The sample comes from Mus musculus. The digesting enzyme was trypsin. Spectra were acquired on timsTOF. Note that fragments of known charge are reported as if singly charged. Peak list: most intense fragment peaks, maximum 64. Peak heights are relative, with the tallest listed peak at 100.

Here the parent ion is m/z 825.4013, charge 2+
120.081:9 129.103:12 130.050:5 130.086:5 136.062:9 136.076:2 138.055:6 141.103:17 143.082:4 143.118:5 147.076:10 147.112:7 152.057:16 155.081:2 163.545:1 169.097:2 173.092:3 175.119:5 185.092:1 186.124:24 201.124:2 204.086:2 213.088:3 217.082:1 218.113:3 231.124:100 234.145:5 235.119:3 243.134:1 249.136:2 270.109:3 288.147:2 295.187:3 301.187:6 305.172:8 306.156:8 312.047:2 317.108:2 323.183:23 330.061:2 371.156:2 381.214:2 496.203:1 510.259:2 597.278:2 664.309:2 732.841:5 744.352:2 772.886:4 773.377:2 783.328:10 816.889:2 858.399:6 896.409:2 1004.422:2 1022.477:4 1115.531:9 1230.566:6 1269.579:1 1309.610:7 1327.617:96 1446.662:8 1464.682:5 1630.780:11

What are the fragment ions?
- 120.081: imm. F
- 129.103: y1-H2O
- 130.086: y1-NH3
- 147.112: y1
- 185.092: internal PD-CO
- 186.124: b1
- 213.088: internal PD
- 234.145: y2
- 235.119: internal HP
- 295.187: a2
- 305.172: b2-H2O
- 306.156: b2-NH3
- 323.183: b2
- 381.214: y3
- 510.259: y4
- 664.309: y12^2
- 732.841: y13^2
- 816.889: prec-NH3^2
- 1115.531: y10
- 1230.566: y11
- 1269.579: b11
- 1309.610: y12-H2O
- 1327.617: y12
- 1446.662: y13-H2O
- 1464.682: y13

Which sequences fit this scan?
* [+57.0215]-KHPDSSVNFAEFSK (85%)
* K[+57.0215]HPDSSVNFAEFSK (5%)